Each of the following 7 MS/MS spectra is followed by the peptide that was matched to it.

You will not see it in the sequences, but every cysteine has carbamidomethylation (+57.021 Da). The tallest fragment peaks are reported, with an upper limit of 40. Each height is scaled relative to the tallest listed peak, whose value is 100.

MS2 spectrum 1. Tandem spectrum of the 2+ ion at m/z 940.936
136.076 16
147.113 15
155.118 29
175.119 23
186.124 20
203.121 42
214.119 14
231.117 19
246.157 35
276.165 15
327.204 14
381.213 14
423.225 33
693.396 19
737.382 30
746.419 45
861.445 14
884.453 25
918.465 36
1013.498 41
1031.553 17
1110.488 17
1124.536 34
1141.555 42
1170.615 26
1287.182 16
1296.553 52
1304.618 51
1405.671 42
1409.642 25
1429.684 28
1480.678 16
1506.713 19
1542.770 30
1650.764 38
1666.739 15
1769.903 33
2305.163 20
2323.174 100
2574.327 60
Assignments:
y1 147.113
y3 423.225
y6 737.382
y7 884.453
y8 1013.498
y9 1141.555
y10 1304.618
y11 1405.671
y12 1506.713
y14 1650.764
b2 231.117
y9-NH3 1124.536
a2 203.121
imm(Y) 136.076
Match: VMGSTTYQEFSNIFEK
Probability correct: 0.99
Bonds covered: 10 of 15
Order not shown by the fragments: V1-M2, G3-S4, S11-I13, F14-E15

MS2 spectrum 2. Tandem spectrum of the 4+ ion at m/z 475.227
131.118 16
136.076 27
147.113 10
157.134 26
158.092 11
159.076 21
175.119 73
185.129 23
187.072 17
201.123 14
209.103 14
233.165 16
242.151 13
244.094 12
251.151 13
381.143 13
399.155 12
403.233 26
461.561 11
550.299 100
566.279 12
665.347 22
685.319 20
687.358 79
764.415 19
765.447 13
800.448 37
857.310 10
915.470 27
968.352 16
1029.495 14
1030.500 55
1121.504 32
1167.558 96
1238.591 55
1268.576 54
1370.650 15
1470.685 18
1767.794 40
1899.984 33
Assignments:
y1 175.119
y3 403.233
y4 550.299
y5 687.358
y6 800.448
y7 915.470
y8 1030.500
y9 1167.558
y10 1238.591
y11 2+ 685.319
y12 1470.685
b2 242.151
y1-NH3 158.092
y15-NH3 1767.794
internal DA-CO 159.076
internal DA 187.072
internal AH 209.103
internal QD 244.094
internal LH 251.151
Match: IQDATMAHDDLHFIDR
Probability correct: 0.99
Bonds covered: 12 of 15
Protein match: Chromosome partition protein MukF (mukF, A0AA42QV45)
Order not shown by the fragments: I1-Q2, D3-A4, I14-D15

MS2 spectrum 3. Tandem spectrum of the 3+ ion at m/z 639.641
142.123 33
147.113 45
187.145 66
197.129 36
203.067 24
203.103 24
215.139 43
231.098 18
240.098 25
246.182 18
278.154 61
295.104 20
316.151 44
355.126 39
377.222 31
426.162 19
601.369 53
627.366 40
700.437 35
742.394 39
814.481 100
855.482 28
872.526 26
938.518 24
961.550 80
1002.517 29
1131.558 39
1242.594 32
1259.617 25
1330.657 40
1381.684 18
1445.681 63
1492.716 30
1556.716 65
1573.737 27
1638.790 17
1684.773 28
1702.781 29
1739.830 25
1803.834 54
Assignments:
y1 147.113
y2 278.154
y3 377.222
y5 627.366
y6 742.394
y7 855.482
y8 1002.517
y9 1131.558
y10 1259.617
y11 1330.657
y12 1445.681
y13 1573.737
y14 1702.781
y15 1803.834
b2 215.139
y8-CH4SO 938.518
y10-NH3 1242.594
y12-CH4SO 1381.684
y13-NH3 1556.716
y14-CH4SO 1638.790
y14-H2O 1684.773
y15-CH4SO 1739.830
b2-H2O 197.129
a2 187.145
internal TE-CO 203.103
internal TE 231.098
Match: ITEQDAQEM[+15.9949]IDHLVMK
Probability correct: 0.99
Bonds covered: 14 of 15
Order not shown by the fragments: H12-L13

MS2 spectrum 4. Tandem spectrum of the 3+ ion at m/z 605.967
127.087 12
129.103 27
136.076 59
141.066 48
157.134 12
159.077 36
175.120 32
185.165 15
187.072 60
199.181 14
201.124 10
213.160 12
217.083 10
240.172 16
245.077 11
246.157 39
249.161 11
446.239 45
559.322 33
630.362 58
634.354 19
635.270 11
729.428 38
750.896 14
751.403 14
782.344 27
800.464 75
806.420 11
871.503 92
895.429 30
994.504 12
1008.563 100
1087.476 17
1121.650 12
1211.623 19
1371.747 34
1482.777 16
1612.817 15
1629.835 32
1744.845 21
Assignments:
y1 175.120
y2 246.157
y4 446.239
y5 559.322
y6 630.362
y7 729.428
y8 800.464
y9 871.503
y10 1008.563
y11 1121.650
y13 1371.747
y14 2+ 750.896
y15 1629.835
y16 1744.845
b2 187.072
b10 1087.476
y12-NH3 2+ 634.354
y14-H2O 1482.777
y15-NH3 1612.817
y15-H2O 2+ 806.420
a2 159.077
internal ES 217.083
internal DE 245.077
imm(Y) 136.076
y14 2+ 13C 751.403
Match: ADEESYLHAAVALAEAR
Probability correct: 0.99
Bonds covered: 14 of 16
Protein match: DNA polymerase III subunit alpha (dnaE, A0A7H8U974)
Order not shown by the fragments: S5-Y6, A14-E15

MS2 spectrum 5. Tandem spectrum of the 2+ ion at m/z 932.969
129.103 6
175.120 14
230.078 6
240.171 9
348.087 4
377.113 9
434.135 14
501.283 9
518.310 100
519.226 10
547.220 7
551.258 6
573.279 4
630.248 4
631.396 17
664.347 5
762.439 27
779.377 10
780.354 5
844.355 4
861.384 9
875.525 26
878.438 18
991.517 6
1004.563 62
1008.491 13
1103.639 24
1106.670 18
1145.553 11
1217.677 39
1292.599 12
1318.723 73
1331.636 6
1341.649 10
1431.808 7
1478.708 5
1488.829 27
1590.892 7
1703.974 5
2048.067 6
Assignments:
y1 175.120
y4 518.310
y5 631.396
y6 762.439
y7 875.525
y8 1004.563
y9 1103.639
y10 1217.677
y11 1318.723
y12 1431.808
y13 1488.829
b2 230.078
b3 377.113
b4 434.135
b5 547.220
b8 861.384
y4-NH3 501.283
b8-NH3 844.355
a5 519.226
Match: NDM[+15.9949]GLTNVEIMIPFVR
Probability correct: 0.99
Bonds covered: 12 of 15
Order not shown by the fragments: N1-D2, P13-V15

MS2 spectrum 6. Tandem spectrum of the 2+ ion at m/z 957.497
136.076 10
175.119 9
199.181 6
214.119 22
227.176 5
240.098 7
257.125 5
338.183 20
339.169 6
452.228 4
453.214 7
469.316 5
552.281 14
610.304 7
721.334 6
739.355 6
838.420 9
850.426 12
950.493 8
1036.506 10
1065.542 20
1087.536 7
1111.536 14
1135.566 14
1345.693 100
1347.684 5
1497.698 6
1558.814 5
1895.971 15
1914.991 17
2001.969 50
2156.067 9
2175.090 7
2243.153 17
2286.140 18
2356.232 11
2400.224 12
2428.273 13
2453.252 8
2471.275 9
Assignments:
y1 175.119
y2 338.183
y3 453.214
y6 850.426
y8 1036.506
y9 1135.566
y11 1345.693
y13 1558.814
b2 257.125
b2-NH3 240.098
b3-NH3 339.169
b4-H2O 452.228
b5-NH3 552.281
internal VN 214.119
imm(Y) 136.076
Match: QQVNVPLVADIHFDYR
Probability correct: 0.99
Bonds covered: 9 of 15
Protein match: 4-hydroxy-3-methylbut-2-en-1-yl diphosphate synthase (flavodoxin) (ispG, A0A7H8UF47)
Order not shown by the fragments: N4-V5, P6-L7, A9-D10, I11-F13

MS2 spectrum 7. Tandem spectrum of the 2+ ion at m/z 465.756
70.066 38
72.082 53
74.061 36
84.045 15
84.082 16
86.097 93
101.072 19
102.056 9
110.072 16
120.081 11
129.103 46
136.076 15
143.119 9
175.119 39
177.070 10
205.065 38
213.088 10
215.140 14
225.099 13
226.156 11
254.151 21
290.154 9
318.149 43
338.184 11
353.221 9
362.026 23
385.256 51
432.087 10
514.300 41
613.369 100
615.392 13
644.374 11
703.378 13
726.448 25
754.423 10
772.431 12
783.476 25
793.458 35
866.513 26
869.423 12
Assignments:
y1 175.119
y3 385.256
y4 514.300
y5 613.369
y6 726.448
y7 783.476
b2 205.065
b3 318.149
b3-CH4SO 254.151
b4-CH4SO 353.221
a2 177.070
a3 290.154
imm(P) 70.066
imm(V) 72.082
imm(E-H2O) 84.045
imm(L/I) 86.097
imm(E) 102.056
Match: M[+15.9949]GLVEPLR
Probability correct: 0.99
Bonds covered: 6 of 7
Order not shown by the fragments: P6-L7

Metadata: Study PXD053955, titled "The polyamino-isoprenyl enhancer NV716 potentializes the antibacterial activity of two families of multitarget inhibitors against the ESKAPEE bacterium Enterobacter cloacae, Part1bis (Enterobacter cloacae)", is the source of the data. The sample analysed here came from Enterobacter cloacae. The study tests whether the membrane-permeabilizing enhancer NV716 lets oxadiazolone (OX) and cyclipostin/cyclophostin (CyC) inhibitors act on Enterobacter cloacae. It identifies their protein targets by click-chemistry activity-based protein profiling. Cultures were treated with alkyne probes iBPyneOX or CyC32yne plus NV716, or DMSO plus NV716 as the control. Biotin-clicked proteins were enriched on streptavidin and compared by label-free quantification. Proteins were subjected to digestion with trypsin. Spectrometer: Q Exactive Plus. Peaks come from MaxQuant's processed lists, in which most multiply charged fragments are given as 1+.